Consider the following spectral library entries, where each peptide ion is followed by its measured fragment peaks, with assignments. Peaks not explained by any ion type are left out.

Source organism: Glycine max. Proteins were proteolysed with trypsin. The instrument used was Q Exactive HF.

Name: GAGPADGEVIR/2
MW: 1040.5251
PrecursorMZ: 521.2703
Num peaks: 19
86.097 999 imm. L/I
88.040 30 imm. D
101.072 230 a2
129.066 196 b2
175.119 284 y1
186.087 91 b3
226.119 146 int AGP
283.140 24 b4
284.124 69 int PAD
288.202 61 y2
341.147 78 int GPAD
387.271 124 y3
428.730 186 y8++
512.264 48 parent-H2O++
516.313 23 y4
573.337 506 y5
688.362 579 y6
759.399 535 y7
913.466 81 y9
P(correct): 0.99

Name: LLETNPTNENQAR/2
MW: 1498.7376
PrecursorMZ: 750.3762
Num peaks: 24
175.119 164 y1
199.180 578 a2
213.087 88 int ET-H2O
215.139 22 int LE-CO
216.098 56 int TN
227.175 408 b2
231.098 34 int ET
243.134 88 int LE
246.157 65 y2
326.170 23 int LET-H2O
344.182 32 int LET
356.217 93 b3
374.213 31 y3
465.224 100 y8++
488.257 164 y4
617.298 65 y5
731.339 113 y6
832.390 121 y7
911.427 36 y8-H2O
912.411 78 y8-NH3
929.443 999 y8
1043.486 285 y9
1144.528 207 y10
1256.541 34 y11-NH3
P(correct): 0.99